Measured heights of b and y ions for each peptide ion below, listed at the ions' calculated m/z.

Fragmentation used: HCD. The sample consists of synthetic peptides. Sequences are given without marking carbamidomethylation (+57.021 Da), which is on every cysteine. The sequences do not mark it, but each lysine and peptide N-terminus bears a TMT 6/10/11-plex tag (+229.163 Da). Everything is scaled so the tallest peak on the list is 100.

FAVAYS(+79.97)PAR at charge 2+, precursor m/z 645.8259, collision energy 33
ion at 175.119, 43 y1
ion at 246.156, 2 y2
ion at 343.209, 100 y3
ion at 377.239, 20 b1
ion at 448.276, 21 b2
ion at 547.344, 26 b3
ion at 618.381, 38 b4
ion at 744.308, 3 y6
ion at 781.445, 7 b5
ion at 914.413, 2 y8

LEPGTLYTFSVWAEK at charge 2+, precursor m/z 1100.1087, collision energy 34
ion at 343.254, 31 b1
ion at 376.276, 47 y1
ion at 472.297, 100 b2
ion at 505.318, 17 y2
ion at 576.355, 25 y3
ion at 727.419, 8 b5
ion at 762.435, 33 y4
ion at 840.503, 16 b6
ion at 861.503, 7 y5
ion at 948.535, 15 y6
ion at 1003.566, 10 b7
ion at 1095.604, 12 y7
ion at 1104.614, 7 b8
ion at 1196.651, 13 y8
ion at 1359.715, 12 y9
ion at 1437.783, 7 b11
ion at 1727.921, 20 y13

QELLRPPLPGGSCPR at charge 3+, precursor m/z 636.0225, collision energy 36
ion at 175.119, 33 y1
ion at 358.229, 17 b1
ion at 365.669, 17 y7²⁺
ion at 435.274, 83 b5²⁺
ion at 487.271, 33 b2
ion at 519.263, 50 y10²⁺
ion at 588.869, 33 b8²⁺
ion at 600.355, 50 b3
ion at 710.398, 33 y13²⁺
ion at 713.440, 33 b4
ion at 730.330, 100 y7
ion at 737.933, 17 b12²⁺
ion at 817.948, 33 b13²⁺
ion at 866.474, 17 b14²⁺
ion at 940.467, 17 y9
ion at 1037.520, 83 y10

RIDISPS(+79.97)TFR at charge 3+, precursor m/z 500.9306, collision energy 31
ion at 175.119, 13 y1
ion at 193.639, 4 b1²⁺
ion at 307.695, 100 b3²⁺
ion at 322.187, 2 y2
ion at 344.147, 2 y5²⁺
ion at 364.237, 4 b4²⁺
ion at 386.271, 1 b1
ion at 407.753, 11 b5²⁺
ion at 423.235, 4 y3
ion at 456.279, 2 b6²⁺
ion at 614.382, 2 b3
ion at 814.498, 1 b5

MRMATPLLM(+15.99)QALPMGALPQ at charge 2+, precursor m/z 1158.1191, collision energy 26
ion at 147.076, 2 y1
ion at 244.129, 64 y2
ion at 357.213, 9 y3
ion at 713.365, 33 y7
ion at 719.389, 2 b4
ion at 745.398, 7 b11²⁺
ion at 801.940, 27 b12²⁺
ion at 820.437, 9 b5
ion at 826.449, 2 y8
ion at 915.987, 9 b14²⁺
ion at 944.498, 7 b15²⁺
ion at 980.016, 42 b16²⁺
ion at 1030.574, 2 b7
ion at 1036.558, 100 b17²⁺
ion at 1085.084, 2 b18²⁺
ion at 1143.658, 4 b8
ion at 1489.789, 2 b11
ion at 1602.873, 18 b12

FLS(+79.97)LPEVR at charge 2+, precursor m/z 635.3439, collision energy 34
ion at 175.119, 32 y1
ion at 274.187, 100 y2
ion at 377.239, 21 b1
ion at 403.230, 1 y3
ion at 490.323, 13 b2
ion at 500.283, 24 y4
ion at 613.367, 22 y5
ion at 770.405, 1 b4
ion at 996.500, 5 b6

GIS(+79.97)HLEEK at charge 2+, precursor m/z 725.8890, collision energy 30
ion at 287.192, 53 b1
ion at 376.276, 100 y1
ion at 400.276, 95 b2
ion at 505.318, 76 y2
ion at 567.274, 16 b3
ion at 634.361, 72 y3
ion at 747.445, 57 y4
ion at 817.417, 12 b5
ion at 884.504, 79 y5
ion at 946.460, 13 b6
ion at 1075.502, 13 b7

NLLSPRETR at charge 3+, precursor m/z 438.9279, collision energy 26
ion at 175.119, 7 y1
ion at 276.167, 62 y2
ion at 329.685, 7 y5²⁺
ion at 344.213, 12 b1
ion at 405.209, 6 y3
ion at 429.743, 3 y7²⁺
ion at 455.787, 16 b6²⁺
ion at 457.297, 61 b2
ion at 486.285, 7 y8²⁺
ion at 520.309, 100 b7²⁺
ion at 570.381, 29 b3
ion at 570.832, 17 b8²⁺
ion at 657.413, 17 b4

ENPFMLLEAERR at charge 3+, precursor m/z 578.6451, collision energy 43
ion at 166.114, 20 y2²⁺
ion at 175.119, 33 y1
ion at 266.154, 8 y4²⁺
ion at 330.675, 2 y5²⁺
ion at 331.220, 10 y2
ion at 359.213, 12 b1
ion at 387.217, 3 y6²⁺
ion at 443.759, 3 y7²⁺
ion at 460.263, 1 y3
ion at 473.256, 100 b2
ion at 509.279, 2 y8²⁺
ion at 531.300, 5 y4
ion at 570.308, 6 b3
ion at 631.340, 6 y10²⁺
ion at 660.342, 4 y5
ion at 688.361, 3 y11²⁺
ion at 717.377, 24 b4
ion at 773.426, 4 y6
ion at 848.417, 14 b5
ion at 886.510, 2 y7
ion at 961.501, 3 b6
ion at 1017.551, 1 y8

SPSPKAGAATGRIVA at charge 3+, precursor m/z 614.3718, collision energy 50
ion at 189.123, 6 y2
ion at 317.202, 100 b1
ion at 458.309, 6 y4
ion at 478.302, 27 b5²⁺
ion at 501.287, 44 b3
ion at 513.821, 9 b6²⁺
ion at 515.330, 9 y5
ion at 542.332, 39 b7²⁺
ion at 577.850, 29 b8²⁺
ion at 613.369, 21 b9²⁺
ion at 616.378, 15 y6
ion at 663.893, 5 b10²⁺
ion at 670.914, 15 y12²⁺
ion at 687.415, 12 y7
ion at 692.403, 8 b11²⁺
ion at 758.452, 9 y8
ion at 762.957, 5 y14²⁺
ion at 815.473, 34 y9
ion at 886.510, 28 y10
ion at 1340.821, 6 y12